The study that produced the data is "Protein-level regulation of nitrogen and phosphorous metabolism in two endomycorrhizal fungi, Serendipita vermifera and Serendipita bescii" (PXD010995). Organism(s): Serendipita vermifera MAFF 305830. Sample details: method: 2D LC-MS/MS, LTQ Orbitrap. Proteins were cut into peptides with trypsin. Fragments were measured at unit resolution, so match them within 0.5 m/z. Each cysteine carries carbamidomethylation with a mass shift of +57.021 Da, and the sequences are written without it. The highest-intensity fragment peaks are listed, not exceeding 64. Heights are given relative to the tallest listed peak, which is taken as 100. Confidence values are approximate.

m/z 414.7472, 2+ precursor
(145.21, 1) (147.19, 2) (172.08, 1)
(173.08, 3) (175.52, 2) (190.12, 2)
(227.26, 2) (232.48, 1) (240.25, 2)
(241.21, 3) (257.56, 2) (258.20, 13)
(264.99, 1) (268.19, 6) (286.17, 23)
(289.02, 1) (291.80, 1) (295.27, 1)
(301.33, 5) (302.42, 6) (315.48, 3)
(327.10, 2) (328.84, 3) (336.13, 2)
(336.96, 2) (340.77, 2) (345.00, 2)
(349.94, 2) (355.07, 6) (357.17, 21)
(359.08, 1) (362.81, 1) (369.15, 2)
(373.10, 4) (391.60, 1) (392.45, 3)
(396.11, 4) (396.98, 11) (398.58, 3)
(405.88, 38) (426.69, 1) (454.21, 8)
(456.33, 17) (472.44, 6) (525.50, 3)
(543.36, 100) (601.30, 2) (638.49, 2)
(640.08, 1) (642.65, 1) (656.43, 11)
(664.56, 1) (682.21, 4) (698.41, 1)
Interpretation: DGLSVPLK - almost certain
Share of listed intensity explained: 72%; Bonds covered: 5 of 7; Residues the ladder does not order: D1-G2, P6-L7
Peak labels:
147.19,y1
357.17,y3
456.33,y4
543.36,y5
656.43,y6
328.84,y6++
173.08,b2
286.17,b3
373.10,b4
525.50,y5-H2O
268.19,b3-H2O
454.21,b5-H2O
258.20,a3
405.88,precursor-H2O++